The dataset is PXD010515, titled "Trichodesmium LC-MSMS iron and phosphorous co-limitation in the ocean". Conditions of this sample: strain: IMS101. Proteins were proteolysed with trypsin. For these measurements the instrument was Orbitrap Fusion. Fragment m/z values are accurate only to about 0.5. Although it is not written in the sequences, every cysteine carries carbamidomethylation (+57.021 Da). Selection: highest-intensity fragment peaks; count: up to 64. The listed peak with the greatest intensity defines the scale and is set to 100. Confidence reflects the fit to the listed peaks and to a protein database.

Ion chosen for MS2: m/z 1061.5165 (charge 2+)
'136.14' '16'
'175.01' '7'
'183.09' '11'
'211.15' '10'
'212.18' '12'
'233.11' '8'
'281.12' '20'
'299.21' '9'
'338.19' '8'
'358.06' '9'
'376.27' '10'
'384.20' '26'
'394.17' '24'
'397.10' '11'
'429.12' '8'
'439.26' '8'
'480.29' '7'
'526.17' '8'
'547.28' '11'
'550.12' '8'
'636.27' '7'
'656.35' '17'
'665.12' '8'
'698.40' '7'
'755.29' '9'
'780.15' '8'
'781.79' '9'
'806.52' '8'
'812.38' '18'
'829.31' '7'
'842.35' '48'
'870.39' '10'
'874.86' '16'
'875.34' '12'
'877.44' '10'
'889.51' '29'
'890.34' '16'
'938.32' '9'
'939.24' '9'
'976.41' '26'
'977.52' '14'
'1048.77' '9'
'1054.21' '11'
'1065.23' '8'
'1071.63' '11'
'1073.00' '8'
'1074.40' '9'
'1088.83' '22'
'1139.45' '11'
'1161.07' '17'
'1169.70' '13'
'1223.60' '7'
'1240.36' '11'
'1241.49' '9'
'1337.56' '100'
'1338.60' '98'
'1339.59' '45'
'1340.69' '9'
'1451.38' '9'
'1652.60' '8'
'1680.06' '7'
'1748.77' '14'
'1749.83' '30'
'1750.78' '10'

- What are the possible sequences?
  IPYPGGSIPTYSPYYQYR - 99%

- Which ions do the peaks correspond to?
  {"imm Y": 136.14, "y1": 175.01, "a2": 183.09, "b2": 211.15, "y2": 338.19, "y15^2+": 874.86, "y6": 889.51, "y6 isotope": 890.34, "y7": 976.41, "y7 isotope": 977.52, "y8": 1139.45, "y9-17": 1223.60, "y10": 1337.56, "y10 isotope": 1338.60, "y15": 1748.77}